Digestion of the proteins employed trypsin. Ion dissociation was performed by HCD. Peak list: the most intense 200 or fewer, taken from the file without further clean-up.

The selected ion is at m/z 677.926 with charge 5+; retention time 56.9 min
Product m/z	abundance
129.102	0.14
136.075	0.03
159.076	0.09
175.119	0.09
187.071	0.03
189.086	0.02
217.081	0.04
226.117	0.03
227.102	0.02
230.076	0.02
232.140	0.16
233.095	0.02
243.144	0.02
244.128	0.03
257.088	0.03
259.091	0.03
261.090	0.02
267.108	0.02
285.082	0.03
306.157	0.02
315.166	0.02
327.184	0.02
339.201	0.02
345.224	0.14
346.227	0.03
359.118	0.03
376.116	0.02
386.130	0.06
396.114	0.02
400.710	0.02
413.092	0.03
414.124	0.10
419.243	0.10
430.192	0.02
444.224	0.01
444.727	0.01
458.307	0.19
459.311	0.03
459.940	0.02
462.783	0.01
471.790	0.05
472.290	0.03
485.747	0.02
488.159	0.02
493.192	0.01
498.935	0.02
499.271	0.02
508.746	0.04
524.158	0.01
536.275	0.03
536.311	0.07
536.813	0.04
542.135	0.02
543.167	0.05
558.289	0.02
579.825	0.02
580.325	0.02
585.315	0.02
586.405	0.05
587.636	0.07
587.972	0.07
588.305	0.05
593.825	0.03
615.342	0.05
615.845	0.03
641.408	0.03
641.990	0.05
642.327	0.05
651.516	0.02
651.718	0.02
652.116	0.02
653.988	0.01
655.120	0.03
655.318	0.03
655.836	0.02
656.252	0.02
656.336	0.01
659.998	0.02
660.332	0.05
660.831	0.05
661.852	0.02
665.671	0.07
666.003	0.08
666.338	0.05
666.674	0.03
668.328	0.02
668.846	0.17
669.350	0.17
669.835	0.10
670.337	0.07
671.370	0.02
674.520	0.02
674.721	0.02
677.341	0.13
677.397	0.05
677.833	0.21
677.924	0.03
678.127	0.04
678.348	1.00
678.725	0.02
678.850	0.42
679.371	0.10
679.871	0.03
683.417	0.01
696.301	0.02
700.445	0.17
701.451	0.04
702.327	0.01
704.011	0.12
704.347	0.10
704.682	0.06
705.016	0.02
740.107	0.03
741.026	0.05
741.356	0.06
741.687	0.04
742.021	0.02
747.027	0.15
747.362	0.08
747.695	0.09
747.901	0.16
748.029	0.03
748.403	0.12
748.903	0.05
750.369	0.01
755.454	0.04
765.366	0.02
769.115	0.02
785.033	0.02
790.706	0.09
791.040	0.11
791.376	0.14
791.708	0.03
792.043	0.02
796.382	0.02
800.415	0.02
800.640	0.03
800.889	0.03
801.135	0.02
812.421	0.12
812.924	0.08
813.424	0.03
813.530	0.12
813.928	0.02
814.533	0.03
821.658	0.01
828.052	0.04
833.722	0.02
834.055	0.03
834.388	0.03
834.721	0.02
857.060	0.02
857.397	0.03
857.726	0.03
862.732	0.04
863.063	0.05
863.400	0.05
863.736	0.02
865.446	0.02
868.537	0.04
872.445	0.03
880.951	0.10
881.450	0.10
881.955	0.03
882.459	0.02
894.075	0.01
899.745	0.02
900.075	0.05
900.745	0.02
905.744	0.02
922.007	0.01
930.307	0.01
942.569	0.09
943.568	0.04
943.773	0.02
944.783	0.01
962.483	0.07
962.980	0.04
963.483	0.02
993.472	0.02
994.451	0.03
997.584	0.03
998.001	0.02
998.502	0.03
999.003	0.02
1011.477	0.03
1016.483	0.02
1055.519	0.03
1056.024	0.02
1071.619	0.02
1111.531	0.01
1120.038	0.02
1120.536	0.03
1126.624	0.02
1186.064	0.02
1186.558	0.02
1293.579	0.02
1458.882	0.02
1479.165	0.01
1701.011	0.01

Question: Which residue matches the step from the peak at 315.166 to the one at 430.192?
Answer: The gap equals 115.026 and corresponds to aspartate (D), which has a residue mass of 115.027.

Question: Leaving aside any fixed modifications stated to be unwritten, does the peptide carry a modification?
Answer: Modifications to report: none.

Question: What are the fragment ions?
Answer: imm. Y (136.08), a2 (159.08), y1 (175.12), b2 (187.07), y2 (306.16), b3 (315.17), b6-H2O++ (327.18), int. MED (376.12), b7++ (400.71), y3 (419.24), b4 (430.19), b8++ (444.22), b8++ 13C (444.73), y12+++ (498.94), y12+++ 13C (499.27), b9++ (508.75), b5 (558.29), y9++ (579.83), y9++ 13C (580.33), y14+++ (587.64), y14+++ 13C (587.97), y14+++ 13C2 (588.31), y10++ (615.34), y10++ 13C (615.85), y15+++ (641.99), y15+++ 13C (642.33), y16+++ (665.67), y16+++ 13C (666.00), y16+++ 13C2 (666.34), y16+++ 13C3 (666.67), b6 (671.37), prec-NH3^5 (674.52), prec-NH3^5 13C (674.72), prec^5 (677.92), prec^5 13C (678.13), b12++ (696.30), y17+++ (704.01), y17+++ 13C (704.35), y17+++ 13C2 (704.68), y17+++ 13C3 (705.02), y18+++ (747.03), y18+++ 13C (747.36), y18+++ 13C2 (747.70), y12++ (747.90), y18+++ 13C3 (748.03), y12++ 13C (748.40), y12++ 13C2 (748.90), y19+++ (790.71), y19+++ 13C (791.04), y19+++ 13C2 (791.38), y19+++ 13C3 (791.71), b7 (800.42), y13++ (812.42), y13++ 13C (812.92), y13++ 13C2 (813.42), y13++ 13C3 (813.93), y20+++ (833.72), y20+++ 13C (834.06), y20+++ 13C2 (834.39), y20+++ 13C3 (834.72), y21+++ (862.73), y21+++ 13C (863.06), y21+++ 13C2 (863.40), y21+++ 13C3 (863.74), y14-NH3++ (872.45), y14++ (880.95), y14++ 13C (881.45), y14++ 13C2 (881.96), y14++ 13C3 (882.46), y22+++ (905.74), y15++ (962.48), y15++ 13C (962.98), y15++ 13C2 (963.48), y16++ (998.00), y16++ 13C (998.50), y16++ 13C2 (999.00), b9 (1016.48), y17++ (1055.52), y17++ 13C (1056.02), y18-NH3++ (1111.53), y18++ (1120.04), y18++ 13C (1120.54)

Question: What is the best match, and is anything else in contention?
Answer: DAKDKLESEMEDAYHEHQANLLRQDLMR [secure]

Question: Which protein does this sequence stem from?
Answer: Splicing factor, proline- and glutamine-rich (SFPQ, P23246), residues 514 to 541.

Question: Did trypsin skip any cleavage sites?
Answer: 3, C-terminal to K3, K5 and R23.